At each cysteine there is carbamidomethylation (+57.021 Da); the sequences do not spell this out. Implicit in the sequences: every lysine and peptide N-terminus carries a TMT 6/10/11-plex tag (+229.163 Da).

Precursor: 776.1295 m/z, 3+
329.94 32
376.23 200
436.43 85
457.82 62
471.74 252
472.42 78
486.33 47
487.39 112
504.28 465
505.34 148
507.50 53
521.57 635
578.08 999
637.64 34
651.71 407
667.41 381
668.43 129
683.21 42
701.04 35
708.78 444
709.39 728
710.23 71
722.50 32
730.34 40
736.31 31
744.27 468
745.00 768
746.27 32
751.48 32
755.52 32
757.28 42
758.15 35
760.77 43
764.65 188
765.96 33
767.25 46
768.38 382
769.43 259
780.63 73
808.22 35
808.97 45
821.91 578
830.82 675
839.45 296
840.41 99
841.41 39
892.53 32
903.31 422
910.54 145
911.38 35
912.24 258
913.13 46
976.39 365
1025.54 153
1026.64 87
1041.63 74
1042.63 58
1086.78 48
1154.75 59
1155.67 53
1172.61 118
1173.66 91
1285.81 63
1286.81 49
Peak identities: 376.23 [y1], 436.43 [b4^2+], 471.74 [b5^2+], 486.33 [y2-H2O], 504.28 [y2], 505.34 [y2 M+1], 521.57 [b6^2+], 578.08 [b7^2+], 651.71 [b8^2+], 667.41 [y3], 668.43 [y3 M+1], 709.39 [b9^2+], 744.27 [b10^2+], 751.48 [y4-NH3], 768.38 [y4], 830.82 [b12^2+], 839.45 [y5], 840.41 [y5 M+1], 892.53 [y6-H2O], 910.54 [y6], 911.38 [y6 M+1], 912.24 [b13^2+], 976.39 [b14^2+], 1025.54 [y7], 1026.64 [y7 M+1], 1041.63 [b6], 1042.63 [b6 M+1], 1154.75 [b7], 1155.67 [b7 M+1], 1172.61 [y8], 1173.66 [y8 M+1], 1285.81 [y9], 1286.81 [y9 M+1]
Potential peptides:
#1 KAVNAVLFDAATYQK [99%]
Elemental formula: C99[13C]12H179N22[15N]3O28 | Mass error: +0.1 ppm | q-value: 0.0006 | Measured neutral mass: 2325.367 Da | Cleavage: one end was not made by the enzyme

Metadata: The origin of the sample is Paratrimastix pyriformis. The digestion used trypsin. The instrument in this experiment was Orbitrap Fusion; ions were fragmented by CID. Fragment m/z values are accurate only to about 0.5.